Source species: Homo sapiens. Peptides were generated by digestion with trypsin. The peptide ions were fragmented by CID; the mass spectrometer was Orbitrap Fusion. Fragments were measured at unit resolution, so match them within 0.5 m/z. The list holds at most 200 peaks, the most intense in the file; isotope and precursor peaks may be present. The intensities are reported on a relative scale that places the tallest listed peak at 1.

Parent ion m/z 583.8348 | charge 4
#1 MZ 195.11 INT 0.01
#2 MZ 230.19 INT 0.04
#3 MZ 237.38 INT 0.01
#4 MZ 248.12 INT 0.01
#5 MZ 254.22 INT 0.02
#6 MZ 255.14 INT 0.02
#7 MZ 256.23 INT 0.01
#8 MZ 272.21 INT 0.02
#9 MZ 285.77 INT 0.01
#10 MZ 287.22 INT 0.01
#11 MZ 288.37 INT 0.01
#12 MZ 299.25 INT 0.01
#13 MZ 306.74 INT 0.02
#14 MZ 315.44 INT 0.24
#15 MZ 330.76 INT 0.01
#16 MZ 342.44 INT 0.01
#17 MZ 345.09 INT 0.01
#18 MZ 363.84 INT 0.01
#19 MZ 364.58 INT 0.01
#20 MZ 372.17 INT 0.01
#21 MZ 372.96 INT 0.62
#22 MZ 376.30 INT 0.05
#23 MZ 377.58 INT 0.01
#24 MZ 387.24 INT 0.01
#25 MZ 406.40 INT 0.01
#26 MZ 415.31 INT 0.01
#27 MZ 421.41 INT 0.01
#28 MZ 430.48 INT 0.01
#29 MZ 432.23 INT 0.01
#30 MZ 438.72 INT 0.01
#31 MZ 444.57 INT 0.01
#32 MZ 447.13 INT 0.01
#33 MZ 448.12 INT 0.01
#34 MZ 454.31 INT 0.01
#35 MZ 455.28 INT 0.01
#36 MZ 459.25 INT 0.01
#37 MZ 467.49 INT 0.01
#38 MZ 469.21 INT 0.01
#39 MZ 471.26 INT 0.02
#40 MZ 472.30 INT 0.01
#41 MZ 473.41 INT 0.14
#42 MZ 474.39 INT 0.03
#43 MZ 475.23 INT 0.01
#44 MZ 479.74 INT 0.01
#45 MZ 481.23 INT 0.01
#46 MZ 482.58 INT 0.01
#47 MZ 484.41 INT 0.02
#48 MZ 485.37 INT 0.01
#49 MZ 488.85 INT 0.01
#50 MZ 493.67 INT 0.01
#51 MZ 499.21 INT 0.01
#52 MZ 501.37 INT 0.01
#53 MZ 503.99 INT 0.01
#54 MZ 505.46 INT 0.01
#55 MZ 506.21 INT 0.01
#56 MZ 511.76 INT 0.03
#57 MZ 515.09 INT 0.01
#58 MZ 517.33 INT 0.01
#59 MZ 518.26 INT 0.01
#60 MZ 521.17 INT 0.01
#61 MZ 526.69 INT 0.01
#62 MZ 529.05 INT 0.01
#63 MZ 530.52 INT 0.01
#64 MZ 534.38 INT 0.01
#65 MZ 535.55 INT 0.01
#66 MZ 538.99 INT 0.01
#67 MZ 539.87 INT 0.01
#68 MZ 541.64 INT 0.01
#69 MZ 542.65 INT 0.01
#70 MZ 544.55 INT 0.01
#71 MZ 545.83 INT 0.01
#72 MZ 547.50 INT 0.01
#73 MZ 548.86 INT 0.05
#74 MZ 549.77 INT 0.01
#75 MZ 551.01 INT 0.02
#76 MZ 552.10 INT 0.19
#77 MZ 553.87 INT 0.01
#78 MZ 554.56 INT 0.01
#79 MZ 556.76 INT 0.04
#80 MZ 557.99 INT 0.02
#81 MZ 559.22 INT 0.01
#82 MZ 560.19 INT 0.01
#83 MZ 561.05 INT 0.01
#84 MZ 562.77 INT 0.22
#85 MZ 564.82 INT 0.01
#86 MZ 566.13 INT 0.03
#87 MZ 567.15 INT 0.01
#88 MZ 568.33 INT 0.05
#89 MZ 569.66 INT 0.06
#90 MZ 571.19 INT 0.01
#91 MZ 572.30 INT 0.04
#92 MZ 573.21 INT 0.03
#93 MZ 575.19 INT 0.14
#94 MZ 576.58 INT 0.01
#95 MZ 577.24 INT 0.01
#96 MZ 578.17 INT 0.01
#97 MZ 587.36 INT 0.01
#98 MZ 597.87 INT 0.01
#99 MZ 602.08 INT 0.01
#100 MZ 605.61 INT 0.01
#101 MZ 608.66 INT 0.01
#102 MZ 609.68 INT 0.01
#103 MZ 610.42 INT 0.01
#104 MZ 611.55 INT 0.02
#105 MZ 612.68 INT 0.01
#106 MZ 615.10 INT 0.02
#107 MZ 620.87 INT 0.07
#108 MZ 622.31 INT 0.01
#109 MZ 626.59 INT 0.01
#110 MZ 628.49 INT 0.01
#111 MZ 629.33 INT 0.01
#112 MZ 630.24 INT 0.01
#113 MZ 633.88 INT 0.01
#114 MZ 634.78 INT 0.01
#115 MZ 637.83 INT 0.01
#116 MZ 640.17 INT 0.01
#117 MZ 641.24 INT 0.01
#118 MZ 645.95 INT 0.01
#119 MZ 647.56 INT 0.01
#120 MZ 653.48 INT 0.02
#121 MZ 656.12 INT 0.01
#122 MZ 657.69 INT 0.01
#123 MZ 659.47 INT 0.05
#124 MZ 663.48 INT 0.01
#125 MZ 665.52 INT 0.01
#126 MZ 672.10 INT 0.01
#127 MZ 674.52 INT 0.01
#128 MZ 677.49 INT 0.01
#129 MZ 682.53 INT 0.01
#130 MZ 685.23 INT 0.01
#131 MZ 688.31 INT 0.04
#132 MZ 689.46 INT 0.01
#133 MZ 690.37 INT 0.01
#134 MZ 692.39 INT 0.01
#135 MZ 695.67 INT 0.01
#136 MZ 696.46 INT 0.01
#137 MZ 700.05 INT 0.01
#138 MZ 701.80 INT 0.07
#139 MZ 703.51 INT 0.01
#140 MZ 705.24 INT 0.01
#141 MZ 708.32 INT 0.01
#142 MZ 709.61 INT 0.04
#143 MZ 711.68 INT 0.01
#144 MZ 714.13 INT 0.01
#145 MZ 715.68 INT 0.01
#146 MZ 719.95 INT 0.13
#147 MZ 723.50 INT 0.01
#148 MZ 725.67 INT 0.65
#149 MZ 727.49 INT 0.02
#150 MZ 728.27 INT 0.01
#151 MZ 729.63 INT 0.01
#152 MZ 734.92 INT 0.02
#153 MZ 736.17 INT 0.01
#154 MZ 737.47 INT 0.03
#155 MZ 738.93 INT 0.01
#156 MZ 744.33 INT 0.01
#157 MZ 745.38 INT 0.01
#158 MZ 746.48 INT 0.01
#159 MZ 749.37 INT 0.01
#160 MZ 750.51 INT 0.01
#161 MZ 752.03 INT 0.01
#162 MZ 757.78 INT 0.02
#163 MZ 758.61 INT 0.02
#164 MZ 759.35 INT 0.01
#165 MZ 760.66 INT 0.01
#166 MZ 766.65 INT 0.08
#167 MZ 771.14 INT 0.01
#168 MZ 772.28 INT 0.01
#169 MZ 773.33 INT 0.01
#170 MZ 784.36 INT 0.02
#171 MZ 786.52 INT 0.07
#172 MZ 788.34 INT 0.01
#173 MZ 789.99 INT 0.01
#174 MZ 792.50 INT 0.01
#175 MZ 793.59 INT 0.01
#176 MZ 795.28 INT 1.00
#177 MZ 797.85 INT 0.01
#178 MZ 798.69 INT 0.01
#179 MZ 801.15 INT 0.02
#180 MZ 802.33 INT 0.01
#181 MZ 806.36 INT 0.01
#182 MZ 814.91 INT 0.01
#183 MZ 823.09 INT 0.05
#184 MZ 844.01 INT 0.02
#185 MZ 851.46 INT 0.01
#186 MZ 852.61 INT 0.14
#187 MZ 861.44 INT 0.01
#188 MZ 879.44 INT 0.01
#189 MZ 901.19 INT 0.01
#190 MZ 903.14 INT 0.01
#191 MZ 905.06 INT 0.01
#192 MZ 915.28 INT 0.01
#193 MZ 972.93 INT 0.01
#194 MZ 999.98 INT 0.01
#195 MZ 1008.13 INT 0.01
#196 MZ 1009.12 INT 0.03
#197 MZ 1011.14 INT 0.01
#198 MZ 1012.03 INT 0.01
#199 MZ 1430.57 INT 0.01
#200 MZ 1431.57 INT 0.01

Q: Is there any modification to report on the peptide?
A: Yes, the peptide is modified: a TMT 6/10/11-plex tag on the N-terminus, carbamidomethylation on C3, a TMT 6/10/11-plex tag on K9 and a TMT 6/10/11-plex tag on K14.

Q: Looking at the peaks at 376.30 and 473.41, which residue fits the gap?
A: The peaks are 97.11 apart, matching proline (P) with residue mass 97.05.

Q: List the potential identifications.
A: [+229.1629]-GQC[+57.0215]IINSNK[+229.1629]DDRPK[+229.1629]
Certainty: 90%

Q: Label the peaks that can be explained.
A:
mz,ion
795.28,b10^2+
372.96,y4^2+
315.44,y3^2+
575.19,b3
852.61,b11^2+
473.41,y2
766.65,y9^2+
823.09,y10^2+
376.30,y1
688.31,b4
709.61,y8^2+
474.39,y2 M+1
737.47,b9^2+
611.55,y3-18
689.46,b4 M+1
612.68,y3-18 M+1

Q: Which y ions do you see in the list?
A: y1, y2, y3, y4, y8, y9 and y10.